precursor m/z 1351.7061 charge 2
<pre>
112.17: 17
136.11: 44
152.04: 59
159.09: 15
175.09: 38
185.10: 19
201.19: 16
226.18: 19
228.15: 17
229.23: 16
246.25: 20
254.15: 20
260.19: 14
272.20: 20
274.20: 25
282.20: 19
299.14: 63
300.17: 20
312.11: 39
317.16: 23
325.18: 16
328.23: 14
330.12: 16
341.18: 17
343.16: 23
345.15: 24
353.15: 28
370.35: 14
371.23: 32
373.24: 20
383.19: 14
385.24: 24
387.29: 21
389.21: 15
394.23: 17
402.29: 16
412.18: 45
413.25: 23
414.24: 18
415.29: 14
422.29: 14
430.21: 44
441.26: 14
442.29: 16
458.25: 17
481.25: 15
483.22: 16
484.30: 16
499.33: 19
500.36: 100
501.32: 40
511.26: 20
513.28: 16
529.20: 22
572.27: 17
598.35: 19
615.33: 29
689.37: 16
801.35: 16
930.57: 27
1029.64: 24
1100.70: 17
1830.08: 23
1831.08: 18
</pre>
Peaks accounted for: 500.36 -> y4; 299.14 -> b4-H2O; 412.18 -> b5-H2O; 430.21 -> b5; 501.32 -> y4 iso1; 175.09 -> y1; 615.33 -> y5; 930.57 -> y8; 274.20 -> y2; 1029.64 -> y9; 317.16 -> b4; 1830.08 -> y17; 529.20 -> b6; 387.29 -> y3; 511.26 -> b6-H2O; 246.25 -> b3; 598.35 -> y5-NH3; 1831.08 -> y17 iso1; 228.15 -> b3-H2O; 1100.70 -> y10; 689.37 -> b7; 402.29 -> a5; 159.09 -> b2; 370.35 -> y3-NH3
Likeliest peptide: SASALVC(cam)LAPGSEETEAVTTIDLLVR
Probability correct: 99%
Calculated mass: 2701.3844 Da
Intensity explained: 46%
Backbone bonds with an ion: 15 of 25
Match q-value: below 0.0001
Protein: Protein/nucleic acid deglycase 3 (yajL, Q46948)
Location: 2-27
Taxon: Escherichia coli

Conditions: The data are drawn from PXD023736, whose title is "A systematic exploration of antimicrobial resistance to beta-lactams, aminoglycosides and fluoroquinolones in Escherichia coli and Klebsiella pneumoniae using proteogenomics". Origin (species): Escherichia coli. Clinical Escherichia coli and Klebsiella pneumoniae isolates were profiled by whole genome sequencing, broth microdilution susceptibility testing and shotgun proteomics to see which antimicrobial resistance proteins can be detected by LC-MS/MS and explain resistance to beta-lactams, aminoglycosides and fluoroquinolones. Protein abundances, including porins, were compared between resistant and susceptible isolates. Experimental condition: material: cell pellet; medium: Mueller-Hinton II broth; time: overnight culture. The protease used was trypsin. Fragmentation was carried out by HCD, with Orbitrap Fusion Lumos as the instrument. Fragments were measured at unit resolution, so match them within 0.5 m/z.